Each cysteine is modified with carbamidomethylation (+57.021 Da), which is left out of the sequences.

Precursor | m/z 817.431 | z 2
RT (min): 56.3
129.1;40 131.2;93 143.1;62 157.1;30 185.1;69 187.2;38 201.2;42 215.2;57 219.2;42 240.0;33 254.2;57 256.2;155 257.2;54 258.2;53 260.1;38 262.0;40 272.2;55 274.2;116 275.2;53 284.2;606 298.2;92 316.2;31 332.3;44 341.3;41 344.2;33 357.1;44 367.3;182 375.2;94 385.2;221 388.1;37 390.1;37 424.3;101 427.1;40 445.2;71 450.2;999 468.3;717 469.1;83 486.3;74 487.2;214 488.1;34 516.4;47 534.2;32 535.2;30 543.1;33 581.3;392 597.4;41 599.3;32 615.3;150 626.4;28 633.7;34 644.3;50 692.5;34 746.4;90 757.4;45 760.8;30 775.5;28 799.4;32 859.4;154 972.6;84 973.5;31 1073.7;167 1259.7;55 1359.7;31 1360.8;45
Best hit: LCTWTILMKPDQK (very high)
Formula: C73H120N18O20S2
Calculated mass: 1632.8368 Da
Fragment annotation:
y1-H2O	129.1
b2-H2O	256.2
b2	274.2
y2	275.2
b3-H2O	357.1
b3	375.2
y3	390.1
y4	487.2
y4 M+1	488.1
b4-H2O	543.1
y5-H2O	597.4
y5	615.3
b5-H2O	644.3
y6	746.4
b6-H2O	757.4
b6	775.5
y7	859.4
y8	972.6
y8 M+1	973.5
y9	1073.7
y10	1259.7
b11	1359.7
y11	1360.8

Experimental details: The sample was taken from Sus scrofa domesticus. Sample details: strain: Duroc; material: seminal plasma extracellular vesicles; method: nano-LC C18, Orbitrap Fusion Lumos, positive mode, data-dependent acquisition. Enzyme: trypsin. Fragmentation method: HCD. MS2 resolution: low (0.5 m/z tolerance).